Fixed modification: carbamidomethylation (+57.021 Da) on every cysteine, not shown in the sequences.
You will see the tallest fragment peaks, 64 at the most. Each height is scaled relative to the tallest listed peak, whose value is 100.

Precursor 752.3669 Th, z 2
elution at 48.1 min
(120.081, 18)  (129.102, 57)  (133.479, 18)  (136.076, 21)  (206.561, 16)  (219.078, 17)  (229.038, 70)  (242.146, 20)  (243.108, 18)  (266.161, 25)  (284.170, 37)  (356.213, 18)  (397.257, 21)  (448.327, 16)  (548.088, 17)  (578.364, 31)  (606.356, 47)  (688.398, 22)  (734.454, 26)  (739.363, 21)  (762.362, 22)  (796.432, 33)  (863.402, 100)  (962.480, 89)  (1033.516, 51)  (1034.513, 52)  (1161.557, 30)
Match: LDNQAVTEEELSR
Match confidence: very likely, 90%
Mods: none; Formula: C61H102N18O26; Monoisotopic mass: 1502.7213 Da; Precursor error: -1.3 ppm; Intensity explained: 34%; Bonds covered: 4 of 12; Organism: Homo sapiens
Marked peaks:
762.362	y6
863.402	y7 +T
962.480	y8 +V
1033.516	y9 +A
1034.513	y9 13C

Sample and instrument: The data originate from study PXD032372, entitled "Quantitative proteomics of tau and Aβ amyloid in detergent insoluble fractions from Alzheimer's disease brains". Sample: Homo sapiens. Sample conditions: material: frontal cortex; clinical group: Alzheimer's disease. Digestion enzyme: trypsin. Instrument: Orbitrap Eclipse, HCD.